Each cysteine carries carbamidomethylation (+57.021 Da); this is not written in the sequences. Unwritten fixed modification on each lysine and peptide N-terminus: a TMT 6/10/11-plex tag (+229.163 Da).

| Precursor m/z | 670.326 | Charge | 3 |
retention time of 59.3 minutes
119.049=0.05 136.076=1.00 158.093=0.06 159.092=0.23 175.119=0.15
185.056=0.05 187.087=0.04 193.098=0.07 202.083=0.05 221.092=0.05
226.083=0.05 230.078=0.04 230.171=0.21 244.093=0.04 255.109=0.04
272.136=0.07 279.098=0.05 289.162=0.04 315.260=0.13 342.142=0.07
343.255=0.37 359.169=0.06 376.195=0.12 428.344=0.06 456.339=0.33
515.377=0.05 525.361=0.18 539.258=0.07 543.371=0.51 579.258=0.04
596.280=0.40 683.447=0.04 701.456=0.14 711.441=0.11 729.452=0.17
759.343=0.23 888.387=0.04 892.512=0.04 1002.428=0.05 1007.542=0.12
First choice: LISWYDNEYGYSNR
Certainty: 0.99
Modifications: only the fixed ones
Chemical formula: C89[13C]4H130N21[15N]O28
Calculated mass: 2007.9529 Da
Bond coverage: 13 of 13
Observed mass: 2007.956 Da
Annotated peaks:
imm. Y	136.076
y1-NH3	158.093
imm. W	159.092
y1	175.119
int YG-CO	193.098
int SN	202.083
int YG	221.092
int NE-H2O	226.083
int DN	230.078
whole tag	230.171
int NE	244.093
y2-NH3	272.136
int YD	279.098
y2	289.162
a1	315.260
b1	343.255
y3-NH3	359.169
y3	376.195
a2	428.344
b2	456.339
a3	515.377
b3-H2O	525.361
y4	539.258
b3	543.371
y5-NH3	579.258
y5	596.280
a4	701.456
b4-H2O	711.441
b4	729.452
y6	759.343
y7	888.387
b5	892.512
y8	1002.428
b6	1007.542

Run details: Sample: Mus musculus. Conditions of this sample: run type: fraction series; material: soleus muscle. Proteins were subjected to digestion with trypsin. Instrument and fragmentation method: LTQ Orbitrap Elite, HCD.